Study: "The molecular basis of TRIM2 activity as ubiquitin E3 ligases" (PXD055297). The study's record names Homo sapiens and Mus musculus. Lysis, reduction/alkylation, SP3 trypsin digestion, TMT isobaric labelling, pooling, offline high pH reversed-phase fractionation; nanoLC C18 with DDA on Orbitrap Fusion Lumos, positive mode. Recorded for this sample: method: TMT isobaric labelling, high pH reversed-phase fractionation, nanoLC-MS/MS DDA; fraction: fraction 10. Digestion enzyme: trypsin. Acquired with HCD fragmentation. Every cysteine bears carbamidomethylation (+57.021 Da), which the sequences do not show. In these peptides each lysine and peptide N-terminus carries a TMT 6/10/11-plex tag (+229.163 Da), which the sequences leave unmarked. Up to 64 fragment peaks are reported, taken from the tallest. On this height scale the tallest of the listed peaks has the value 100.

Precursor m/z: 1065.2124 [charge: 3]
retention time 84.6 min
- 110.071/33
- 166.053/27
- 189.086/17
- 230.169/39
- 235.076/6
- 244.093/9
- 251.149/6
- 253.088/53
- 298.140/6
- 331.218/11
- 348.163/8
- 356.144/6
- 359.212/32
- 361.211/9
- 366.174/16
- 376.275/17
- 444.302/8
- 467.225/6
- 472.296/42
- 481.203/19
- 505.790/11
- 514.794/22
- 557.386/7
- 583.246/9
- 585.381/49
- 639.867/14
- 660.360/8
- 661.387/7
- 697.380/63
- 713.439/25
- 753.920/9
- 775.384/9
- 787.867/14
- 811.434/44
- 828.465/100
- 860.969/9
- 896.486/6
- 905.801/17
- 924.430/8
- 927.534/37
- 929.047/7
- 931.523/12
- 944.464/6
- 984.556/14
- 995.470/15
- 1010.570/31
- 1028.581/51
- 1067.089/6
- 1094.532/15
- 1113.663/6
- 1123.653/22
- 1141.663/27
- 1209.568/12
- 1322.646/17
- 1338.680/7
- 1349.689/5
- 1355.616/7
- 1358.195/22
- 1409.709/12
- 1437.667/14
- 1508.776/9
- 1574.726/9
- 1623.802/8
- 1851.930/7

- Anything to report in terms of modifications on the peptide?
  Yes. To be listed: oxidation on M27.

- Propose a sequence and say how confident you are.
  EIIQDVTLHDLDVANARPQGGQDILSM(+15.99) (high, 99%)

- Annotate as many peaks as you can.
  828.465 is b5, 697.380 is b10 2+, 253.088 is y2, 1028.581 is b7, 585.381 is b3, 811.434 is b12 2+, 472.296 is b2, 230.169 is tag ion, 927.534 is b6, 110.071 is Imm-H, 359.212 is b1, 1010.570 is b7-H2O, 166.053 is y1, 1141.663 is b8, 713.439 is b4, 1358.195 is b23 2+, 1123.653 is b8-H2O, 481.203 is int. HDLD, 189.086 is y2-CH4SO, 366.174 is int. LHD, 639.867 is b9 2+, 1409.709 is y26-NH3 2+, 331.218 is a1, 244.093 is int. QD, 583.246 is int. PQGGQD, 1508.776 is y15-CH4SO, 753.920 is b11 2+, 860.969 is b13 2+, 444.302 is a2, 1623.802 is y16-CH4SO, 557.386 is a3, 1338.680 is y13-CH4SO, 235.076 is y2-H2O, 896.486 is b14 2+, 467.225 is int. TLHD, 251.149 is int. LH, 1113.663 is a8, 1349.689 is b23-NH3 2+

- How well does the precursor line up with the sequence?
  Theoretical m/z 1065.2169; mass error -4.2 ppm.

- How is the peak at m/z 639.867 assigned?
  You are looking at b9 2+ at m/z 639.867, which corresponds to the first 9 residues (EIIQDVTLH), charge 2+.